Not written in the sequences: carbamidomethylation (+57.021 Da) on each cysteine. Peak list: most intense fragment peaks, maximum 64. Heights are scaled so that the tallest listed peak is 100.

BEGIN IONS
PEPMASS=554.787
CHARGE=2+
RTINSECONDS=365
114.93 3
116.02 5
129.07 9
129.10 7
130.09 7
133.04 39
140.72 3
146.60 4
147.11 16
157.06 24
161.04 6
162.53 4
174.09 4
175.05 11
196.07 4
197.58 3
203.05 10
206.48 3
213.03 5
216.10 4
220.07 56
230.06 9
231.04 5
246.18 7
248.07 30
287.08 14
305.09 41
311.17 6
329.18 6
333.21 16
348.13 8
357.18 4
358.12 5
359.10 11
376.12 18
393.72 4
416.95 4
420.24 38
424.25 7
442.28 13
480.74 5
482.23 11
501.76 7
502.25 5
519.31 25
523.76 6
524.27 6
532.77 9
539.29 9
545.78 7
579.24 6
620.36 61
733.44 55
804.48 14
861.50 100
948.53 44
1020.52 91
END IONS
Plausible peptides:
#1 CSGALTVSSVK, 0.99
Molecular formula: C45H81N13O17S; Calculated mass: 1107.5594 Da; Share of listed intensity explained: 68%; Neutral mass: 1107.559 Da; Residues the ladder does not order: none
Fragment matches:
- internal-GA, 129.07
- y1-H2O+, 129.10
- y1-NH3+, 130.09
- a1+, 133.04
- y1+, 147.11
- internal-SGA, 216.10
- a2+, 220.07
- b2-H2O+, 230.06
- y2+, 246.18
- b2+, 248.07
- b3-H2O+, 287.08
- b3+, 305.09
- internal-SGAL, 329.18
- y3+, 333.21
- a4+, 348.13
- b4-H2O+, 358.12
- b4+, 376.12
- y4+, 420.24
- y5+, 519.31
- p-H2O++, 545.78
- y6+, 620.36
- y7+, 733.44
- y8+, 804.48
- y9+, 861.50
- y10+, 948.53

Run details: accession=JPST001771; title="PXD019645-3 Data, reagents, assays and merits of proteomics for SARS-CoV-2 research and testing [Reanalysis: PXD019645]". The sample: material: cells. Enzyme: trypsin. Recorded on Orbitrap Fusion Lumos.